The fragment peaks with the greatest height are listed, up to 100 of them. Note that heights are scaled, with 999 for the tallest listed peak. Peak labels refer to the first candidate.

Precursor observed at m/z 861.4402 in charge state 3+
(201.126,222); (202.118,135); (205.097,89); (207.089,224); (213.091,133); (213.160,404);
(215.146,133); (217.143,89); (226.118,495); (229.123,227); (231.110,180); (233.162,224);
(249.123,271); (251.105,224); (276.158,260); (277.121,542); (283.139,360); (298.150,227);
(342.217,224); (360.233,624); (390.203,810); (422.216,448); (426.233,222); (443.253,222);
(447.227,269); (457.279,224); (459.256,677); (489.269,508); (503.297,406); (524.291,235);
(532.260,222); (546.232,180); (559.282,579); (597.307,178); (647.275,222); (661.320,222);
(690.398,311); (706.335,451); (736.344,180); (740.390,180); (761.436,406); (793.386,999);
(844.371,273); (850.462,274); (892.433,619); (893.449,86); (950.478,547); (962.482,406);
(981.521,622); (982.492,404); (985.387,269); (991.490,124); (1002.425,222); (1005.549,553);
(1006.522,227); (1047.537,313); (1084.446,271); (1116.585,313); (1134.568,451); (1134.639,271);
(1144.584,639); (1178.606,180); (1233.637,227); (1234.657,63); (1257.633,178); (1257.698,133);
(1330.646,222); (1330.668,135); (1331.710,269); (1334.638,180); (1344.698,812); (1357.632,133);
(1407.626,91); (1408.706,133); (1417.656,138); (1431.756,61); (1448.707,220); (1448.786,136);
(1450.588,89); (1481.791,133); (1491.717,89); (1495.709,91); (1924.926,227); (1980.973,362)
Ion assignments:
  559.282 y5
  793.386 y7
  1005.549 y9
  1233.637 y11
  962.482 y17²⁺
  1980.973 y18
  213.160 b2
  360.233 b3
  489.269 b4
  1047.537 b9
  1134.568 b10
  982.492 y18-NH3²⁺
  342.217 b3-H2O
  1116.585 b10-H2O
  283.139 internal GPQ
  390.203 internal LFE
  443.253 internal TVEL
Candidate: VLFELGPQYSNTVELVSFHSTSK, confident, 99%
Chemical formula: C118H180N28O37; Monoisotopic mass: 2581.3064 Da; Error: -3.0 ppm; Matched intensity: 32%; Bond coverage: 11 of 22; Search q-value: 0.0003

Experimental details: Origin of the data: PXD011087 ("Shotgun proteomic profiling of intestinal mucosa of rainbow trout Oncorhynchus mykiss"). The sample under study is from Oncorhynchus mykiss. Sample conditions: material: posterior intestinal mucosa; treatment: Yersinia ruckeri biotype 1 (CSF007-82) bath exposure; time: 3 days post exposure; extract: FASP tryptic digest. Digestion of the proteins employed trypsin. These spectra were measured on TripleTOF 5600.